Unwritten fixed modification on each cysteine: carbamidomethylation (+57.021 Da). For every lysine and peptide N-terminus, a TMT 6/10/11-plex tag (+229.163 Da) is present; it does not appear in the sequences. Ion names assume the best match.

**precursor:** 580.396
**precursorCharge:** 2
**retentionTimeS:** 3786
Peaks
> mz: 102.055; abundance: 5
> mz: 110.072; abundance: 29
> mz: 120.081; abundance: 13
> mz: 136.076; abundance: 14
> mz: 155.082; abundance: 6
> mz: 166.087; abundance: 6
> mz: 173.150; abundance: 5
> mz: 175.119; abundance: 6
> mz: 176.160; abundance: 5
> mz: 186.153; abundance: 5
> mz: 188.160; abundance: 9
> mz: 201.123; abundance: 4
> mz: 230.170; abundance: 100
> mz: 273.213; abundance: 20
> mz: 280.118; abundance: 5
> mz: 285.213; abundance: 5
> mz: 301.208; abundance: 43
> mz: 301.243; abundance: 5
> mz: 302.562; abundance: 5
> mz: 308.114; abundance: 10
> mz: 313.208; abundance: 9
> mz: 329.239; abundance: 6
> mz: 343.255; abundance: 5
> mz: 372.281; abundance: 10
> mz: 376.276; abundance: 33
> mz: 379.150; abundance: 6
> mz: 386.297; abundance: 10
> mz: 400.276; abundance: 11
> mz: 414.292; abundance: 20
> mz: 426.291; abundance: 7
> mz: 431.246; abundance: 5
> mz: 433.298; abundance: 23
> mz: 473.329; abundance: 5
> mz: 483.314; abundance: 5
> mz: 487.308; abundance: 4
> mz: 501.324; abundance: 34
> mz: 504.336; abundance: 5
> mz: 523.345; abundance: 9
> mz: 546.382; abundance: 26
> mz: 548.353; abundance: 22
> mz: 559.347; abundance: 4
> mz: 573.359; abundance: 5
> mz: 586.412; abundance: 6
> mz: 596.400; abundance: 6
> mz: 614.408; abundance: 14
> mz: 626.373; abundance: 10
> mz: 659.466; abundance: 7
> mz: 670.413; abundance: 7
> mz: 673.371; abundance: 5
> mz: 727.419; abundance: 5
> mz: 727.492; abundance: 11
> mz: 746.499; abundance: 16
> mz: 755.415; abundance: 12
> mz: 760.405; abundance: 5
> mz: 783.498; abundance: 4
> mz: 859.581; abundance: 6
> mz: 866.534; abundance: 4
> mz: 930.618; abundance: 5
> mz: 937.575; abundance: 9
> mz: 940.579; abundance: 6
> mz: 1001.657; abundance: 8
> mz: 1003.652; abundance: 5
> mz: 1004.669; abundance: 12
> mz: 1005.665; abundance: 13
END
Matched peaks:
y1: 376.276
y2: 433.298
y3: 546.382
y4: 659.466
y5: 746.499
y6: 859.581
b1: 301.208
b2: 414.292
b3: 501.324
b4: 614.408
b5: 727.492
b3-H2O: 483.314
b4-H2O: 596.400
a1: 273.213
a2: 386.297
a3: 473.329
a4: 586.412
tag ion: 230.170
Best candidate: ALSLIGK
How sure: 0.50
Could also be: AISILGK - 0.50
Mass alone cannot separate the I and L versions.

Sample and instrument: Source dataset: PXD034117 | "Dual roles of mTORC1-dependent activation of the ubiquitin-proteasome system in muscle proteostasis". Biological source: Mus musculus. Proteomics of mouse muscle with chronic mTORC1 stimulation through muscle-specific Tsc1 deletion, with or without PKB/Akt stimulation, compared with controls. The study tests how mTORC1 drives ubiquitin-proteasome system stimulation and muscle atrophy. The digestion used trypsin. The spectra were recorded on Q Exactive HF.